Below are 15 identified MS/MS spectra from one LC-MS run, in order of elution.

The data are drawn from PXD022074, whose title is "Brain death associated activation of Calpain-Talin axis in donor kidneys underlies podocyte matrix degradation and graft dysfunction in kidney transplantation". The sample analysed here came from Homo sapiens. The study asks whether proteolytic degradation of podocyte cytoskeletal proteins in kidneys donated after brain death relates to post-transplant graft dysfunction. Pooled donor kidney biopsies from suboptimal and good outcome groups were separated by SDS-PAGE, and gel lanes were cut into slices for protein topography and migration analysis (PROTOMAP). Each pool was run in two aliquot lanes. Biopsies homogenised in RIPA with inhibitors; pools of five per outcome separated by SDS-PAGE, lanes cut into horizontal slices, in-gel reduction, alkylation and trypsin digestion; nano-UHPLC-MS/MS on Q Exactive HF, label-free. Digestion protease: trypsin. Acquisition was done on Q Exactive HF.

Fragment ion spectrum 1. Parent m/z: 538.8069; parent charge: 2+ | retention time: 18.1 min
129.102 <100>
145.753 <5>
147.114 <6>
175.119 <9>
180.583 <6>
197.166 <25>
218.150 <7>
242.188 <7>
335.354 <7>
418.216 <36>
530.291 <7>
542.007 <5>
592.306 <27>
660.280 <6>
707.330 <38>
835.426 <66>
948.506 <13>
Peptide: KIKDSTAASR (prob. 99%)
Calculated monoisotopic mass: 1075.5986 Da
Mass error: +0.6 ppm
Matched intensity: 55%
Species: Homo sapiens
Fragment ions: 175.119 -> y1; 592.306 -> y6; 707.330 -> y7; 835.426 -> y8; 418.216 -> y8^2+; 948.506 -> y9; 242.188 -> b2; 530.291 -> p-NH3^2+

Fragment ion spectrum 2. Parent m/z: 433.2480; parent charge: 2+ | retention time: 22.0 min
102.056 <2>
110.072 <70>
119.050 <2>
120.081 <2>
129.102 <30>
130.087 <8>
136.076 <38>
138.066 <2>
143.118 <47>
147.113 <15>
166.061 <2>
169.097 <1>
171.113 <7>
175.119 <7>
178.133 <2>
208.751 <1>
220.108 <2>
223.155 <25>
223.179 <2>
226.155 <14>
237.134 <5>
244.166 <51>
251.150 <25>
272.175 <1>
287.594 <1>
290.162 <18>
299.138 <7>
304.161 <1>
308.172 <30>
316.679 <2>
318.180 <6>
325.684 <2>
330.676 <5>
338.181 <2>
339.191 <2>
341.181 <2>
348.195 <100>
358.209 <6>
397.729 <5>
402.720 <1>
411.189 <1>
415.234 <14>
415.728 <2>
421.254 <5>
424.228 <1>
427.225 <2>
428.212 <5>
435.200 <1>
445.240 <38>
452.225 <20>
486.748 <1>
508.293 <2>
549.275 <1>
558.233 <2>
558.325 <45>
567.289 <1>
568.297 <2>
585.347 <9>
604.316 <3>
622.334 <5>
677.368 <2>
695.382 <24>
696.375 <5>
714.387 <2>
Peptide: AVHISNPK (prob. 99%)
Calculated monoisotopic mass: 864.4818 Da
Mass error: -0.4 ppm
Matched intensity: 82%
Species: Homo sapiens
Fragment ions: 147.113 -> y1; 244.166 -> y2; 358.209 -> y3; 445.240 -> y4; 558.325 -> y5; 695.382 -> y6; 348.195 -> y6^2+; 397.729 -> y7^2+; 171.113 -> b2; 308.172 -> b3; 421.254 -> b4; 508.293 -> b5; 622.334 -> b6; 129.102 -> y1-H2O; 130.087 -> y1-NH3; 226.155 -> y2-H2O; 341.181 -> y3-NH3; 427.225 -> y4-H2O; 428.212 -> y4-NH3; 677.368 -> y6-H2O; 339.191 -> y6-H2O^2+; 290.162 -> b3-H2O; 604.316 -> b6-H2O; 143.118 -> a2; 223.155 -> int(HI-CO); 237.134 -> int(VH); 251.150 -> int(HI); 338.181 -> int(HIS); 452.225 -> int(HISN); 110.072 -> immonium H

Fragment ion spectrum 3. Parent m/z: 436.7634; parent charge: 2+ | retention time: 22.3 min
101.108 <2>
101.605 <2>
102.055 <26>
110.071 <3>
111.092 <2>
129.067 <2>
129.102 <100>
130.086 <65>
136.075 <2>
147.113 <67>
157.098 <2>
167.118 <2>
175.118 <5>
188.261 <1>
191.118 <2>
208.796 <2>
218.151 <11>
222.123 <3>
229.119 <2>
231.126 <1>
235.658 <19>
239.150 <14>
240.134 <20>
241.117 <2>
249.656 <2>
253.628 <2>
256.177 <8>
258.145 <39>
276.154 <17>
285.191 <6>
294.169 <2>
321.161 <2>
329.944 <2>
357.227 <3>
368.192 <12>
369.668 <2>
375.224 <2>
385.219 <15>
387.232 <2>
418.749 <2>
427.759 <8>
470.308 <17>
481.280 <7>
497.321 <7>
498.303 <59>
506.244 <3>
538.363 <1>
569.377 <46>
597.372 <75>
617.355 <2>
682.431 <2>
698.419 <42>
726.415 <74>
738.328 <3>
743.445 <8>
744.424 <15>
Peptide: VREIVEK (prob. 98%)
Calculated monoisotopic mass: 871.5127 Da
Mass error: -0.5 ppm
Matched intensity: 84%
Fragment ions: 147.113 -> y1; 276.154 -> y2; 375.224 -> y3; 617.355 -> y5; 387.232 -> y6^2+; 256.177 -> b2; 385.219 -> b3; 498.303 -> b4; 249.656 -> b4^2+; 597.372 -> b5; 726.415 -> b6; 129.102 -> y1-H2O; 130.086 -> y1-NH3; 258.145 -> y2-H2O; 239.150 -> b2-NH3; 368.192 -> b3-NH3; 481.280 -> b4-NH3; 357.227 -> a3; 470.308 -> a4; 569.377 -> a5; 698.419 -> a6; 427.759 -> p-H2O^2+; 229.119 -> int(VE); 101.108 -> immonium K; 102.055 -> immonium E

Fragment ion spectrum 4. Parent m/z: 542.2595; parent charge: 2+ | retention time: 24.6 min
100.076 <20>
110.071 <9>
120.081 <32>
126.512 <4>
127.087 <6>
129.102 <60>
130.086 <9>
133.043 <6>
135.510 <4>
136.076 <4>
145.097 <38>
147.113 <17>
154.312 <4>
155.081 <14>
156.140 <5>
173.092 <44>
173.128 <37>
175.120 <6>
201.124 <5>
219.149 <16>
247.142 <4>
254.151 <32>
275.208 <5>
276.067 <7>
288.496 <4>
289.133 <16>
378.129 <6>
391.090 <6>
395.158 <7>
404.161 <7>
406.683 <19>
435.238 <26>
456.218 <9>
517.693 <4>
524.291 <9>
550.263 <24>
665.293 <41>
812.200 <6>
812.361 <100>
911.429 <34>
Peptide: ATVFDDC[Carbamidomethyl]KK (prob. 99%)
Calculated monoisotopic mass: 1082.5066 Da
Mass error: -2.0 ppm
Matched intensity: 87%
Species: Homo sapiens
Fragment ions: 147.113 -> y1; 275.208 -> y2; 435.238 -> y3; 550.263 -> y4; 665.293 -> y5; 812.361 -> y6; 406.683 -> y6^2+; 911.429 -> y7; 456.218 -> y7^2+; 173.092 -> b2; 129.102 -> y1-H2O; 130.086 -> y1-NH3; 155.081 -> b2-H2O; 254.151 -> b3-H2O; 145.097 -> a2; 173.128 -> int(TV-CO); 201.124 -> int(TV); 219.149 -> int(VF-CO); 247.142 -> int(VF); 276.067 -> int(DC[Carbamidomethyl]); 289.133 -> int(C[Carbamidomethyl]K); 378.129 -> int(FDD); 391.090 -> int(DDC[Carbamidomethyl]); 404.161 -> int(DC[Carbamidomethyl]K); 120.081 -> immonium F; 133.043 -> immonium C(cam)

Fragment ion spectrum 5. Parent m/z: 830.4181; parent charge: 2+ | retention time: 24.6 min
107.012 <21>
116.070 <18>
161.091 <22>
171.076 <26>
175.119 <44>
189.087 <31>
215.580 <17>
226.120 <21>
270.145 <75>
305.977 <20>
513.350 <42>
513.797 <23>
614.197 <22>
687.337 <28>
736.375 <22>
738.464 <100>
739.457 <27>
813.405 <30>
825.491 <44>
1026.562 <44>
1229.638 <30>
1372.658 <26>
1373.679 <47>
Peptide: STVGSSDNSSPQPLKR (prob. 90%)
Calculated monoisotopic mass: 1658.8224 Da
Mass error: -0.4 ppm
Matched intensity: 67%
Species: Homo sapiens
Fragment ions: 175.119 -> y1; 513.350 -> y4; 738.464 -> y6; 825.491 -> y7; 1026.562 -> y9; 513.797 -> y9^2+; 1372.658 -> y13; 736.375 -> y14^2+; 189.087 -> b2; 171.076 -> b2-H2O; 270.145 -> b3-H2O; 161.091 -> a2; 226.120 -> int(PQ)

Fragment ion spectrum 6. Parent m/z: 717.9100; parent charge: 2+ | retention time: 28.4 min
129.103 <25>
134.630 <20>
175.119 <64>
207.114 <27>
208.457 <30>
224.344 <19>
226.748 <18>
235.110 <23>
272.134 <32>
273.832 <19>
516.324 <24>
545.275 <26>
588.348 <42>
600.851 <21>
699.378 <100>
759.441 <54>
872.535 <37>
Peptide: AYNTLIKDKVNR (prob. 90%)
Calculated monoisotopic mass: 1433.7991 Da
Mass error: +4.4 ppm
Matched intensity: 53%
Species: Homo sapiens
Fragment ions: 175.119 -> y1; 516.324 -> y4; 759.441 -> y6; 872.535 -> y7; 600.851 -> y10^2+; 235.110 -> b2; 272.134 -> y2-NH3; 545.275 -> b5-H2O; 207.114 -> a2

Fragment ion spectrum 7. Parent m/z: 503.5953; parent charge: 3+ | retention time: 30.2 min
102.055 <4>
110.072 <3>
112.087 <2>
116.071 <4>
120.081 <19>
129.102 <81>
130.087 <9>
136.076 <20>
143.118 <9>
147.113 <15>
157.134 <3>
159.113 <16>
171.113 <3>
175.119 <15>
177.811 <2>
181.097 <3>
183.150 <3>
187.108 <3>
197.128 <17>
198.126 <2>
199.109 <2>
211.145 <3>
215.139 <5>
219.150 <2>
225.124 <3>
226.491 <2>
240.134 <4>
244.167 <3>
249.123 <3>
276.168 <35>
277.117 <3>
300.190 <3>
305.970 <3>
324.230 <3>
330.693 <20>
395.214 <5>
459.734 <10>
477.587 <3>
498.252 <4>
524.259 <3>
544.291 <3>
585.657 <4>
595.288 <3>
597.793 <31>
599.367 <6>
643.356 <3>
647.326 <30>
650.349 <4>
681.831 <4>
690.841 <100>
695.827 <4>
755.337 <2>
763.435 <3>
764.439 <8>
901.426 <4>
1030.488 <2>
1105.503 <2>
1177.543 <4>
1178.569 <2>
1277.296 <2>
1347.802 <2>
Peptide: KSVFEEEVRETR (prob. 99%)
Calculated monoisotopic mass: 1507.7631 Da
Mass error: +0.7 ppm
Matched intensity: 56%
Species: Homo sapiens
Fragment ions: 175.119 -> y1; 276.168 -> y2; 330.693 -> y5^2+; 395.214 -> y6^2+; 459.734 -> y7^2+; 524.259 -> y8^2+; 597.793 -> y9^2+; 647.326 -> y10^2+; 690.841 -> y11^2+; 544.291 -> y4-NH3; 643.356 -> y5-NH3; 901.426 -> y7-NH3; 1030.488 -> y8-NH3; 1177.543 -> y9-NH3; 681.831 -> y11-H2O^2+; 198.126 -> b2-H2O; 199.109 -> b2-NH3; 159.113 -> int(SV-CO); 187.108 -> int(SV); 249.123 -> int(FE-CO); 277.117 -> int(FE); 102.055 -> immonium E; 112.087 -> immonium R-NH3; 120.081 -> immonium F

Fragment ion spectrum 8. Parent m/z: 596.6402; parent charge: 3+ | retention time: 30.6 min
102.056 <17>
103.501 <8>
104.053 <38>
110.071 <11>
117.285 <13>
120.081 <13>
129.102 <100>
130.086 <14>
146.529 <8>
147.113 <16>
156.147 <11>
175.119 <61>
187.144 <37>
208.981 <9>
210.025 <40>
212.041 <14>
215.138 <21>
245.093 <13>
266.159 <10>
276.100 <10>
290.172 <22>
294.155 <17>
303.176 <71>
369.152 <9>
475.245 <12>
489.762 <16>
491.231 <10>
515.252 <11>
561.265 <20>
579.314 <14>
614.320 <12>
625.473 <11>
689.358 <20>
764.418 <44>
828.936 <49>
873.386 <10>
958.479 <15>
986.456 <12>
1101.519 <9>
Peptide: MENDRVQLLKEQER (prob. 99%)
Calculated monoisotopic mass: 1786.8996 Da
Mass error: -0.5 ppm
Matched intensity: 35%
Species: Homo sapiens
Fragment ions: 175.119 -> y1; 561.265 -> y4; 689.358 -> y5; 764.418 -> y12^2+; 828.936 -> y13^2+; 873.386 -> b7; 986.456 -> b8; 614.320 -> b10^2+; 958.479 -> a8; 102.056 -> immonium E; 104.053 -> immonium M

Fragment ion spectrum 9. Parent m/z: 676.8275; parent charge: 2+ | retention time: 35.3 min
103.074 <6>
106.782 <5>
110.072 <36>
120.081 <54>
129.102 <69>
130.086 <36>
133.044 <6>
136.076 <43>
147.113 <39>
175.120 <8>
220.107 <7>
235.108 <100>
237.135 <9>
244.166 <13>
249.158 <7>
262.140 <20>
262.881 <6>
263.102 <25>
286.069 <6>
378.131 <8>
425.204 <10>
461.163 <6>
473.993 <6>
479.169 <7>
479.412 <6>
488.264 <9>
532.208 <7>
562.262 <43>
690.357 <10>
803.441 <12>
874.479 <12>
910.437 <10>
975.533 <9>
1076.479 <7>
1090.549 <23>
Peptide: DFDTALKHYDK (prob. 99%)
Calculated monoisotopic mass: 1351.6408 Da
Mass error: -0.3 ppm
Matched intensity: 86%
Species: Homo sapiens
Fragment ions: 147.113 -> y1; 262.140 -> y2; 425.204 -> y3; 562.262 -> y4; 690.357 -> y5; 803.441 -> y6; 874.479 -> y7; 975.533 -> y8; 488.264 -> y8^2+; 1090.549 -> y9; 263.102 -> b2; 378.131 -> b3; 129.102 -> y1-H2O; 130.086 -> y1-NH3; 461.163 -> b4-H2O; 532.208 -> b5-H2O; 910.437 -> b8-H2O; 235.108 -> a2; 110.072 -> immonium H; 120.081 -> immonium F; 136.076 -> immonium Y

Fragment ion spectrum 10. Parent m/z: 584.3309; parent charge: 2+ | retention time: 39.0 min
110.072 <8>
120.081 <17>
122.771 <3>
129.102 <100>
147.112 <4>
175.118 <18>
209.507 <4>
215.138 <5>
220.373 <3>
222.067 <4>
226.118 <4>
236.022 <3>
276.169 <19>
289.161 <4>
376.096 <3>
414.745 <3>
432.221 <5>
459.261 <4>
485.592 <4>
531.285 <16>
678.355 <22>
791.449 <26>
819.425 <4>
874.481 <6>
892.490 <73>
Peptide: FKTLFVAGER (prob. 99%)
Calculated monoisotopic mass: 1166.6448 Da
Mass error: +2.1 ppm
Matched intensity: 57%
Species: Homo sapiens
Fragment ions: 175.118 -> y1; 432.221 -> y4; 531.285 -> y5; 678.355 -> y6; 791.449 -> y7; 892.490 -> y8; 276.169 -> b2; 874.481 -> y8-H2O; 215.138 -> int(TL); 120.081 -> immonium F

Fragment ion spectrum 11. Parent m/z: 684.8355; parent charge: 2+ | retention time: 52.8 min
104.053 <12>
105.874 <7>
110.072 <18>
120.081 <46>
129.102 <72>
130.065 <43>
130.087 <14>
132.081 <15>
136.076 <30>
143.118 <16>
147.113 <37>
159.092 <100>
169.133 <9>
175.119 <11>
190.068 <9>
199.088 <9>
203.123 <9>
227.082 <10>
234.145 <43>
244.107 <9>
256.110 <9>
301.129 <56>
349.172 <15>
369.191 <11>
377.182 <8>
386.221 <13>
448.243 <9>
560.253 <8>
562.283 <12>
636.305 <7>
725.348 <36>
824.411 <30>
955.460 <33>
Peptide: WGGIMVYNVDSK (prob. 99%)
Calculated monoisotopic mass: 1367.6544 Da
Mass error: +1.5 ppm
Matched intensity: 67%
Species: Homo sapiens
Fragment ions: 147.113 -> y1; 234.145 -> y2; 349.172 -> y3; 448.243 -> y4; 562.283 -> y5; 725.348 -> y6; 824.411 -> y7; 955.460 -> y8; 244.107 -> b2; 301.129 -> b3; 129.102 -> y1-H2O; 130.087 -> y1-NH3; 377.182 -> int(VYN); 104.053 -> immonium M; 136.076 -> immonium Y; 159.092 -> immonium W

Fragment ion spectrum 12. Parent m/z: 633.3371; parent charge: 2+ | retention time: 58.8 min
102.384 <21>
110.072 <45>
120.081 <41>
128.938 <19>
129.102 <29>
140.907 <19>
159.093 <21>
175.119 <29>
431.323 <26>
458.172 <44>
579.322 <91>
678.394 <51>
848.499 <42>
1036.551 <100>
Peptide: QTGMGLVGIFSR (prob. 90%)
Calculated monoisotopic mass: 1264.6598 Da
Mass error: -0.1 ppm
Matched intensity: 52%
Species: Homo sapiens
Fragment ions: 175.119 -> y1; 579.322 -> y5; 678.394 -> y6; 848.499 -> y8; 458.172 -> b5-NH3; 120.081 -> immonium F

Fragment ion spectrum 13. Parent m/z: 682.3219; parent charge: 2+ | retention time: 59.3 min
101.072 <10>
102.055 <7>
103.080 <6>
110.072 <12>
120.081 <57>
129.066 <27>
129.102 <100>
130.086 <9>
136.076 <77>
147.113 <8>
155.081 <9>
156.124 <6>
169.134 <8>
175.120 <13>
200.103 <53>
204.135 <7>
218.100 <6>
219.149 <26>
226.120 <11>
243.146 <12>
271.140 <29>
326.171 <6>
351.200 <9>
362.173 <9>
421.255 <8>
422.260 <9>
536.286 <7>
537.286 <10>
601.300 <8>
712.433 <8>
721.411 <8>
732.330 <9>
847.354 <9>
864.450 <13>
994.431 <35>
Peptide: GAAAVFDMSYFGK (prob. 99%)
Calculated monoisotopic mass: 1362.6278 Da
Mass error: +1.0 ppm
Matched intensity: 73%
Species: Homo sapiens
Fragment ions: 147.113 -> y1; 204.135 -> y2; 351.200 -> y3; 601.300 -> y5; 732.330 -> y6; 847.354 -> y7; 994.431 -> y8; 129.066 -> b2; 200.103 -> b3; 271.140 -> b4; 129.102 -> y1-H2O; 130.086 -> y1-NH3; 101.072 -> a2; 243.146 -> a4; 362.173 -> int(VFD); 120.081 -> immonium F; 136.076 -> immonium Y

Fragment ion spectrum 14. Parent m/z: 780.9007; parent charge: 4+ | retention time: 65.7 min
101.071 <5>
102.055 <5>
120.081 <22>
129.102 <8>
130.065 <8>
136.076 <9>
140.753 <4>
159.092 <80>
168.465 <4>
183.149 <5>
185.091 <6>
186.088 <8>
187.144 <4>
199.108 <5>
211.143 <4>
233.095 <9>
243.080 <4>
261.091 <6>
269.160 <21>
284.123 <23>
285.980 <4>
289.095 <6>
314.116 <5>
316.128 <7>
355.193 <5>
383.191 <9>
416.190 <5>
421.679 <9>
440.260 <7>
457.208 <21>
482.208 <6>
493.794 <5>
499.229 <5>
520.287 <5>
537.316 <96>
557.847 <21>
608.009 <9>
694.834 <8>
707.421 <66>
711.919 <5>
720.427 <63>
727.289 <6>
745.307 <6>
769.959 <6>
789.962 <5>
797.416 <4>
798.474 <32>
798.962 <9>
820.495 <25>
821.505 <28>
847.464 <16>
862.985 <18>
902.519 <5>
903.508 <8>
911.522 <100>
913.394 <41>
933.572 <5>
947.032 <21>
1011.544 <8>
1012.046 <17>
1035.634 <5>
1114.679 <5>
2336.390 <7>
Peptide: QC[Carbamidomethyl]PIMDPAWEAPEGVPIDAIIFGGRRPK (prob. 90%)
Calculated monoisotopic mass: 3119.5685 Da
Mass error: +1.7 ppm
Matched intensity: 58%
Species: Homo sapiens
Fragment ions: 1114.679 -> y10; 557.847 -> y10^2+; 720.427 -> y13^2+; 769.959 -> y14^2+; 798.474 -> y15^2+; 862.985 -> y16^2+; 911.522 -> y17^2+; 608.009 -> y17^3+; 947.032 -> y18^2+; 1011.544 -> y19^2+; 289.095 -> b2; 499.229 -> b4; 745.307 -> b6; 913.394 -> b8; 129.102 -> y1-H2O; 711.919 -> y13-NH3^2+; 789.962 -> y15-NH3^2+; 902.519 -> y17-H2O^2+; 482.208 -> b4-NH3; 727.289 -> b6-H2O; 101.071 -> a1; 183.149 -> int(PI-CO); 211.143 -> int(PI); 284.123 -> int(DPA); 316.128 -> int(WE); 383.191 -> int(PEGV); 457.208 -> int(PIMD); 102.055 -> immonium E; 120.081 -> immonium F; 159.092 -> immonium W; 1012.046 -> y19^2+ isotope

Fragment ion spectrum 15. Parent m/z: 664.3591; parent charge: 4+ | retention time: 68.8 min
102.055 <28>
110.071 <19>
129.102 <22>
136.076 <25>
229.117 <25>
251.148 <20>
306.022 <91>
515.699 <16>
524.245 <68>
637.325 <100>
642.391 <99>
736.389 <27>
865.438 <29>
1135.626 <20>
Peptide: HLSDAIVEVEEALIQIHDPELRK (prob. 90%)
Calculated monoisotopic mass: 2653.4075 Da
Mass error: -0.1 ppm
Matched intensity: 78%
Species: Homo sapiens
Fragment ions: 642.391 -> y5; 1135.626 -> y9; 251.148 -> b2; 524.245 -> b5; 637.325 -> b6; 736.389 -> b7; 865.438 -> b8; 129.102 -> y1-H2O; 229.117 -> int(VE); 102.055 -> immonium E; 110.071 -> immonium H